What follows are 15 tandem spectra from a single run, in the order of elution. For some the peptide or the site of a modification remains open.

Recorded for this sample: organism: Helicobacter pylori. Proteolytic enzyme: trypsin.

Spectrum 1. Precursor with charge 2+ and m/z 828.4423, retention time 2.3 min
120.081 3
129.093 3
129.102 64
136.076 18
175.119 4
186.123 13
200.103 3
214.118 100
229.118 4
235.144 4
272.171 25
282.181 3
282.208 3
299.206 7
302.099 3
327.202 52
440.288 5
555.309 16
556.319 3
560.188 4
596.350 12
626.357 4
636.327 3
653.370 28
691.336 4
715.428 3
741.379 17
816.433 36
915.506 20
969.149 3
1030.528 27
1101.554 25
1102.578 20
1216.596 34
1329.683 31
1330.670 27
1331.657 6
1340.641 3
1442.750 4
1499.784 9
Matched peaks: y1 +R 175.119, y2 +P 272.171, y5 +PNI 596.350, y6 +G 653.370, y7 +Y 816.433, y8 +V 915.506, y9 +D 1030.528, y10 +A 1101.554, y11 +D 1216.596, y12 +L 1329.683, y13 +L 1442.750, y14 +G 1499.784, b2 +[+57.0215]-VG 214.118, b3 +L 327.202, b4 +L 440.288, b5 +D 555.309, b6 +A 626.357, b7 +D 741.379, a1 129.102, a2 186.123, a3 299.206, LD internal 229.118, DAD internal 302.099, imm. Y 136.076, b5 iso1 556.319, y12 iso1 1330.670, y12 iso2 1331.657
Sequences that fit:
1. [+57.0215]-VGLLDADVYGPNIPR (high)
Precursor mass error: +1.3 ppm
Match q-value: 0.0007
From protein: Iron-sulfur cluster carrier protein (mrp, O24999)
Residues the ladder does not order: P11-I13

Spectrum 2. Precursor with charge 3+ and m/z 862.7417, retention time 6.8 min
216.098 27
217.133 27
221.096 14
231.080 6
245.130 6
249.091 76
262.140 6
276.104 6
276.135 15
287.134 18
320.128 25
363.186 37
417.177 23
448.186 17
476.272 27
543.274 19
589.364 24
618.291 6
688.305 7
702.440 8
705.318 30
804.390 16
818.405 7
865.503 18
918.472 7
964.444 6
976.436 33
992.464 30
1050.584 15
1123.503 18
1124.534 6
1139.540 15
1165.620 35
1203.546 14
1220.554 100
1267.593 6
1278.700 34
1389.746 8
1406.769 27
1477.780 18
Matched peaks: y6 618.291, y7 +S 705.318, y8 +V 804.390, y10 +GD 976.436, y11 +F 1123.503, y12 +P 1220.554, b2 +TN 216.098, b3 +A 287.134, b9 992.464, b10 +F 1139.540, b11 +Q 1267.593, y12-NH3 1203.546, FGD internal 320.128, PFGD internal 417.177
Sequences that fit:
1. TNAYKN[+0.9840]GELFQVPFGDVSANDNGK (moderate)

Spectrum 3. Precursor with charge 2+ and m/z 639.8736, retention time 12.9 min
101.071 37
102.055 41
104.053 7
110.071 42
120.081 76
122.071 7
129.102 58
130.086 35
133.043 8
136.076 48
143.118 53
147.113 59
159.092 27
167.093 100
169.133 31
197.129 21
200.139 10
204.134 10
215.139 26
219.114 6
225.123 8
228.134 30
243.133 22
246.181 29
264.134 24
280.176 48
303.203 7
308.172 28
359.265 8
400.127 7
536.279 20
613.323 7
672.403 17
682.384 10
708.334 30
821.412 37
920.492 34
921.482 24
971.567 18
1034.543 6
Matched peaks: y1 +K 147.113, y2 +V 246.181, y3 +L 359.265, y9 971.567, b2 +[+57.0215]-HL 308.172, b4 +EV 536.279, b6 +GD 708.334, b7 +I 821.412, b8 +V 920.492, y1-H2O 129.102, y1-NH3 130.086, a1 167.093, a2 280.176, LE-CO internal 215.139, LE-H2O internal 225.123, LE internal 243.133, imm. E 102.055, imm. H 110.071, b8 iso1 921.482
Sequences that fit:
1. [+57.0215]-HLEVGDIVLVK (very low)
2. H[+57.0215]LEVGDIVLVK (very low)
The fragments leave the site open.

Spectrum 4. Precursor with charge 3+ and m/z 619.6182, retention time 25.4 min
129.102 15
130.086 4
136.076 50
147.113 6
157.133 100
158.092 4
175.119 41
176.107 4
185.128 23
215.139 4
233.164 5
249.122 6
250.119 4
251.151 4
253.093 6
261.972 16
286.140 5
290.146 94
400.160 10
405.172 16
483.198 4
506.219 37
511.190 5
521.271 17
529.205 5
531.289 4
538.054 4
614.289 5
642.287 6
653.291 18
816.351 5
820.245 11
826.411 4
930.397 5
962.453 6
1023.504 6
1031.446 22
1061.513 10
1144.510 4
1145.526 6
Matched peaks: y1 +R 175.119, y2 +D 290.146, y3 +N[+0.9840] 405.172, y4 +T 506.219, y5 +F 653.291, y6 +Y 816.351, y7 +N 930.397, y8 +T 1031.446, y9 +L 1144.510, b2 +AI 185.128, b7 826.411, y1-NH3 158.092, y6-NH3^2 400.160, b9-H2O 1023.504, a2 157.133, LT internal 215.139, FT internal 249.122, HL internal 251.151, DH internal 253.093, EFDH internal 529.205, imm. Y 136.076, y9 iso1 1145.526
Sequences that fit:
1. AIEFDHLTNYFTN[+0.9840]DR (low)
2. ALEFDHLTNYFTN[+0.9840]DR (low)
The I/L forms fit the peaks equally well.

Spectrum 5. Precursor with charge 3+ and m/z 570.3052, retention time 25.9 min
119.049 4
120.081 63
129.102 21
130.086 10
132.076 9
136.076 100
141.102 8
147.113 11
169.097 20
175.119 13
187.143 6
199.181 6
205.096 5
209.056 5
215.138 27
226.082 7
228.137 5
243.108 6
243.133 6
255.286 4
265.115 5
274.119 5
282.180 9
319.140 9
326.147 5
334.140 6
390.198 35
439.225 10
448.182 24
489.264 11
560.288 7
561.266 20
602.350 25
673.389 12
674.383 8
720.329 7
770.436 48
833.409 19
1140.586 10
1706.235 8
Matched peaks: y1 +K 147.113, y3 +NE 390.198, y4 +V 489.264, y5 +L 602.350, y6 +A 673.389, y7 +P 770.436, b3 +NGF 319.140, b4 +E 448.182, b5 +I 561.266, y1-H2O 129.102, y1-NH3 130.086, PA-CO internal 141.102, PA internal 169.097, GF internal 205.096, EI-CO internal 215.138, EI internal 243.133, YT internal 265.115, PAL internal 282.180, GFE internal 334.140, imm. F 120.081, imm. Y 136.076, y6 iso1 674.383
Sequences that fit:
1. NGFEIIYTPALVNEK picked at isotope +1 (very high)
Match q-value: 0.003
From protein: Serine--tRNA ligase (serS, P56458)
Residues the ladder does not order: N1-F3, I6-T8, N13-E14

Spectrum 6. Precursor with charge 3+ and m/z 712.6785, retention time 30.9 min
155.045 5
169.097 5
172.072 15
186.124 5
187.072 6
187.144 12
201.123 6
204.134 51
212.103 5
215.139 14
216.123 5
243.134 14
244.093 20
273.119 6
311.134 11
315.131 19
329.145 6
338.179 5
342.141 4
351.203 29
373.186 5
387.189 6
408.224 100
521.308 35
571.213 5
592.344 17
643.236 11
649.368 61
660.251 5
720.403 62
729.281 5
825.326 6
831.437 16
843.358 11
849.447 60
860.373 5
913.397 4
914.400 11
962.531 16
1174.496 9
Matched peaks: none made
Sequences that fit: no peptide assigned

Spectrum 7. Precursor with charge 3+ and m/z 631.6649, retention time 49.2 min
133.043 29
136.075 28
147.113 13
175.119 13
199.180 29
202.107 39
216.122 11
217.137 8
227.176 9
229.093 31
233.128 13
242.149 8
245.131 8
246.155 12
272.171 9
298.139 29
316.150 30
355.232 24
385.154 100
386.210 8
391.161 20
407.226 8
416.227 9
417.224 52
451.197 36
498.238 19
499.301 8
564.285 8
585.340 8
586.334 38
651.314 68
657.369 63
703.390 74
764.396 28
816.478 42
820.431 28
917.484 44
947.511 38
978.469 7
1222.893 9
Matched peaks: y1 +R 175.119, y2 +P 272.171, y3 +N 386.210, y4 +L 499.301, y5 +S 586.334, y6 +A 657.369, y7 +Y 820.431, y8 +P 917.484, b2 +IL 227.176, b3 +Q 355.232, b5 +MV 585.340, a2 199.180, FQD internal 391.161, imm. Y 136.075
Sequences that fit:
1. ILQMVFQDPYASLNPR picked at isotope +1 (very high)
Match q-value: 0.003
Residues the ladder does not order: M4-V5, F6-D8

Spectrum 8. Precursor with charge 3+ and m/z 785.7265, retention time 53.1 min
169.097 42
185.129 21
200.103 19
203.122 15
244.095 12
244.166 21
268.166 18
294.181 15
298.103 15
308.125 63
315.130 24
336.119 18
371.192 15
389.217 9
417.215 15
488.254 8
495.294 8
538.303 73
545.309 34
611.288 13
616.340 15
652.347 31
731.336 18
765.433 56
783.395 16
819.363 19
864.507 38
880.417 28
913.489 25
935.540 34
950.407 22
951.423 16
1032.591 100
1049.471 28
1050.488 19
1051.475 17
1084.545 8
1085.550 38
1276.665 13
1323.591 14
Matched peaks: y2 +FK 294.181, y4 +PF 538.303, y5 +N 652.347, y6 +L 765.433, y7 +V 864.507, y8 +A 935.540, y9 +P 1032.591, y11 +DE 1276.665, b2 +[+57.0215]-DY 336.119, b7 880.417, b11 1323.591, a2 308.125, PA internal 169.097, AQ internal 200.103, QD internal 244.095, PAV internal 268.166, AQD internal 315.130, YKP internal 389.217, PYGV internal 417.215, PYGVA internal 488.254, PAVLN internal 495.294
Sequences that fit:
1. [+57.0215]-DYKPYGVAQDEPAVLNPFFK (low)
2. D[+57.0215]YKPYGVAQDEPAVLNPFFK (very low)
The fragments leave the site open.

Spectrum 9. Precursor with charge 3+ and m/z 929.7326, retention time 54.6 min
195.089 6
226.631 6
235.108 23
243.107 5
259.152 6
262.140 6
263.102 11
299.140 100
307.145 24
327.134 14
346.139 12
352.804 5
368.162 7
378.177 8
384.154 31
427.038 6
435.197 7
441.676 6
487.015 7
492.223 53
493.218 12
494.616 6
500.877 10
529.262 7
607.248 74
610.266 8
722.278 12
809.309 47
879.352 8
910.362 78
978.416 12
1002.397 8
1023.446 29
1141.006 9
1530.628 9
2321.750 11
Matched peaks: y2 +C[+57.0215]K 307.145, y3 +A 378.177, y4 +G 435.197, y5 +G 492.223, y6 +N[+0.9840] 607.248, y7 +D 722.278, y8 +S 809.309, y9 +T 910.362, y10 +L 1023.446, b2 +YY 327.134, b3 +G 384.154, a2 299.140, GH internal 195.089, GAN internal 243.107, YGF internal 368.162, y5 iso1 493.218
Sequences that fit:
1. YYGFMDYGHAVFGANALTSDN[+0.9840]GGAC[+57.0215]K (high)
Precursor mass error: +0.7 ppm
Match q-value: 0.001
Residues the ladder does not order: F4-A16, C25-K26

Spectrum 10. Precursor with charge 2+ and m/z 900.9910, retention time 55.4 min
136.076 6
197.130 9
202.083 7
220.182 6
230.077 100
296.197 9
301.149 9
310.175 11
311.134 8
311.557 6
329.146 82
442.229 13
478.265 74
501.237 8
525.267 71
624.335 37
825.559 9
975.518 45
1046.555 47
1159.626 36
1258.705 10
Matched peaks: y2 +YK 310.175, y4 +PA 478.265, y9 975.518, y10 +A 1046.555, y11 +I 1159.626, y12 +V 1258.705, b2 +[+57.0215]-DG 230.077, b3 +V 329.146, b4 +L 442.229, b3-H2O 311.134, b5-H2O 525.267, b6-H2O 624.335, a2 202.083, a3 301.149, imm. Y 136.076
Sequences that fit:
1. [+57.0215]-DGVLTVIAPLEGTPAYK (moderate)
2. D[+57.0215]GVLTVIAPLEGTPAYK (very low)
The fragments leave the site open.

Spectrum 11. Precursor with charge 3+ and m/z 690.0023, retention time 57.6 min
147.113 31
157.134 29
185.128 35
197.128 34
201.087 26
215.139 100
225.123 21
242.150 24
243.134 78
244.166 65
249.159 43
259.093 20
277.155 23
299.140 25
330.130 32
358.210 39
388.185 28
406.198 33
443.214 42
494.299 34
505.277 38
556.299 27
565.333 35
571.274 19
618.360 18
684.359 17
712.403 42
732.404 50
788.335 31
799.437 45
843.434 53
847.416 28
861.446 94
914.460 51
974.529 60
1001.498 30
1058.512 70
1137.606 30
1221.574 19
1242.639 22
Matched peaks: y1 +K 147.113, y4 +SFI 494.299, y5 +A 565.333, y6 +F 712.403, y7 +S 799.437, y8 +N[+0.9840] 914.460, y9 +S 1001.498, y10 +G 1058.512, y11 +Y 1221.574, b2 +IA 185.128, b4 +EE 443.214, b5 +L 556.299, b6 +Q 684.359, b7 +Y 847.416, a2 157.134, AEE internal 330.130
Sequences that fit:
1. IAEELQYYGSN[+0.9840]SFASFIK (very high)
Precursor mass error: +0.7 ppm
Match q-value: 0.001
From protein: UPF0174 protein HP_1588 (HP_1588, O26107)
Residues the ladder does not order: I1-A2, S15-I17

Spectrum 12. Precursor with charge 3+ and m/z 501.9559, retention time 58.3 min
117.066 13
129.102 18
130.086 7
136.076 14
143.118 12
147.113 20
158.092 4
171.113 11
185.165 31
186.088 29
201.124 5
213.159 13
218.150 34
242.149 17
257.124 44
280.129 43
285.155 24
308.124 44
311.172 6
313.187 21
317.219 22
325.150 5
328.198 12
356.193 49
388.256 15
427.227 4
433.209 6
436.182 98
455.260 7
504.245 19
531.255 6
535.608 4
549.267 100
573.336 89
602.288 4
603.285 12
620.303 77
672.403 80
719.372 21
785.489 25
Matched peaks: y1 +K 147.113, y2 +A 218.150, y3 +V 317.219, y4 +A 388.256, y6 +AN 573.336, y7 +V 672.403, y8 +I 785.489, b2 +[+57.0215]-SY 308.124, b3 +Q 436.182, b4 +L 549.267, b5 +A 620.303, b6 +V 719.372, y1-H2O 129.102, y1-NH3 130.086, y2-NH3 201.124, b4-H2O 531.255, b5-H2O 602.288, a1 117.066, a2 280.129, AV-CO internal 143.118, AN-CO internal 158.092, AV internal 171.113, VI-CO internal 185.165, AN internal 186.088, VI internal 213.159, QL internal 242.149, ANA internal 257.124, VAN internal 285.155, QLA internal 313.187, VANA internal 356.193, imm. Y 136.076
Sequences that fit:
1. [+57.0215]-SYQLAVIVANAVAK (moderate)

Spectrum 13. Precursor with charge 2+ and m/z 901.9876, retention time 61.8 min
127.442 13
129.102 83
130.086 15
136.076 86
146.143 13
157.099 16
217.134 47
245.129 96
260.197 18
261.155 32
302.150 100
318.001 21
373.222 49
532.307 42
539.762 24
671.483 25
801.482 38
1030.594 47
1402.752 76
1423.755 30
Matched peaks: y2 +NK 261.155, y5 +SAL 532.307, y8 +GIV 801.482, y10 +TQ 1030.594, y14 1402.752, b2 +PF 245.129, b3 +G 302.150, y1-H2O 129.102, y1-NH3 130.086, a2 217.134, GV internal 157.099
Sequences that fit:
1. PFGVGESVTQGIVSALNK (high)
Precursor mass error: +1.8 ppm
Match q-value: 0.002
Residues the ladder does not order: P1-F2, G5-V8, T9-Q10, G11-V13, S14-L16, N17-K18

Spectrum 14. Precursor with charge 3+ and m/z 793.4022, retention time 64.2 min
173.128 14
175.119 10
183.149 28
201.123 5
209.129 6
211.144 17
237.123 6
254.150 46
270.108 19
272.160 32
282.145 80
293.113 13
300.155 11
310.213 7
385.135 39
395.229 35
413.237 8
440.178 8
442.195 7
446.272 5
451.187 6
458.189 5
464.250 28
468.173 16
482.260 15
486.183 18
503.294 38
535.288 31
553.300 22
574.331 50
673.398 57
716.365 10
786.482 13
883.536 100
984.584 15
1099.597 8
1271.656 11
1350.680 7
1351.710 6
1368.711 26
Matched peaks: y1 +R 175.119, y4 +SAL 446.272, y5 +G 503.294, y6 +A 574.331, y7 +V 673.398, y8 +I 786.482, y9 +P 883.536, y10 +T 984.584, y13 +GDD 1271.656, y14 +P 1368.711, b2 +E[+57.0215]L 300.155, b3 +L 413.237, b2-H2O 282.145, b3-H2O 395.229, b4-H2O 482.260, b5-H2O 553.300, b6-H2O 716.365, a2 272.160, LS-CO internal 173.128, PI-CO internal 183.149, LS internal 201.123, PI internal 211.144, PGD internal 270.108, YE internal 293.113, PIV internal 310.213, PGDD internal 385.135, YEF internal 440.178, SAYE internal 451.187, PGDDT internal 486.183
Sequences that fit:
1. E[+57.0215]LLSAYEFPGDDTPIVAGSALR (very low)
2. [+57.0215]-ELLSAYEFPGDDTPIVAGSALR (very low)
The fragments leave the site open.

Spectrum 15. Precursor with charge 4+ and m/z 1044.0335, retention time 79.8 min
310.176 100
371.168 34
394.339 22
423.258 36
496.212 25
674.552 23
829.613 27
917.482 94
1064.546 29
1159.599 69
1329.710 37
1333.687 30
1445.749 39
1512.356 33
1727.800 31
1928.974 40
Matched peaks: y2 +YK 310.176, y3 +L 423.258, y7 917.482, y9 +KN 1159.599, y11 +GI 1329.710, y17 1928.974, y15-NH3 1727.800
Sequences that fit:
1. DQQGNNVATLINAHLNNGSGLIIAGNEDGIKNPSFYLYK (very low)
2. NQQGNNVATLINAHLNN[+0.9840]GSGLIIAGNEDGIKNPSFYLYK (very low)
3. NQQGNNVATLINAHLNNGSGLIIAGNEDGIKNPSFYLYK picked at isotope +1 (very low)
4. NQQGNNVATIINAHLNNGSGLIIAGNEDGIKNPSFYLYK picked at isotope +1 (very low)